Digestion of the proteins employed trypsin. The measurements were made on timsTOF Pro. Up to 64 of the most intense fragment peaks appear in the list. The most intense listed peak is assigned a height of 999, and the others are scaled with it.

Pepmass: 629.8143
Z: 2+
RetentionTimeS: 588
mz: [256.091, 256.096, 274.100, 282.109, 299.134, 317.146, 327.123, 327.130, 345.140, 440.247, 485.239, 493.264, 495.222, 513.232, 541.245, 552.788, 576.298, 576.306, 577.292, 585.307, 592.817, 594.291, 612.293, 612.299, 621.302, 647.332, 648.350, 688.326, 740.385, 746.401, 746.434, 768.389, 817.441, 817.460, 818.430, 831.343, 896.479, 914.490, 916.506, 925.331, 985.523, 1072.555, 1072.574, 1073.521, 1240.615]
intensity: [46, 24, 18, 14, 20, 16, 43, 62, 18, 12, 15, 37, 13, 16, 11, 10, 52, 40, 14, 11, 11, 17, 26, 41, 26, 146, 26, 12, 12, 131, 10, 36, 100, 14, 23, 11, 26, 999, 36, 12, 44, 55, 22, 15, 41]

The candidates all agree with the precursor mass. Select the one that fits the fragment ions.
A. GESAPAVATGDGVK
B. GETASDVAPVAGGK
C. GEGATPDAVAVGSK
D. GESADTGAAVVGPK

Candidate A. For the b and y ions, the match counts are 12 for A, 1 for B, 3 for C and 6 for D.

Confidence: 99%
Peak labels: 256.091 b3-H2O, 274.100 b3, 317.146 a4, 327.130 b4-H2O, 345.140 b4, 440.247 internal PAVAT, 493.264 y11++, 495.222 b6-H2O, 513.232 b6, 576.298 y6, 594.291 b7-H2O, 612.299 b7, 621.302 prec-NH3++, 647.332 y7, 746.401 y8, 817.441 y9, 896.479 y10-H2O, 914.490 y10, 985.523 y11, 1072.555 y12